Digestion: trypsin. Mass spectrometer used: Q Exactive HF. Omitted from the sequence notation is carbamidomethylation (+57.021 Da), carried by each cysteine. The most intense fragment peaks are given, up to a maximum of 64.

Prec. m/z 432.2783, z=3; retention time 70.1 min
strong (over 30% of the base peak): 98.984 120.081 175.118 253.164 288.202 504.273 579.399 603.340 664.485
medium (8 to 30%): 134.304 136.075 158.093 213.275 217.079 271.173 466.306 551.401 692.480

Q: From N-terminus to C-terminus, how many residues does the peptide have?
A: 11 residues in total.

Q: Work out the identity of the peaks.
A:
175.118 → y1
288.202 → y2
504.273 → y4
603.340 → y5
466.306 → b4
579.399 → b5
692.480 → b6
158.093 → y1-NH3
271.173 → y2-NH3
253.164 → b2-NH3
551.401 → a5
664.485 → a6
217.079 → internal SE

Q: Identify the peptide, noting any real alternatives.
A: IRPVLIVSELR (firm, 99%)

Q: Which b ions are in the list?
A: b4, b5 and b6.